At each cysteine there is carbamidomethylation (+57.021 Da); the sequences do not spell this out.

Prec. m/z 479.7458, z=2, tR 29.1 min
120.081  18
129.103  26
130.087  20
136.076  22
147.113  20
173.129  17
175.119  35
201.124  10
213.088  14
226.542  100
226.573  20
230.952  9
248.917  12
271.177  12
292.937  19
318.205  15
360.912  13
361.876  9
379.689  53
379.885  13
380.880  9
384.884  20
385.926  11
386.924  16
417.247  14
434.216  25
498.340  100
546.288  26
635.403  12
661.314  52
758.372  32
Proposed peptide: LSPDEIER 98%
Modifications: none | Elemental formula: C40H67N11O16 | Monoisotopic mass: 957.4767 Da | Precursor error: +0.3 ppm | Share of listed intensity explained: 31% | Bond coverage: 5 of 7 | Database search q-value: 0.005 | Source protein: non-chaperonin molecular chaperone ATPase (FOMPIDRAFT_1054958, S8DPM8) | Position in protein: 530-537
Fragment annotation:
379.69	y6²⁺
661.31	y5
175.12	y1
758.37	y6
546.29	y4
173.13	a2
417.25	y3
201.12	b2

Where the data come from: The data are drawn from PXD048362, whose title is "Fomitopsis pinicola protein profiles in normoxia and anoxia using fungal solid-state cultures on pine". Species: Fomitopsis pinicola. Cleaved with trypsin. Spectra from Orbitrap Exploris 480.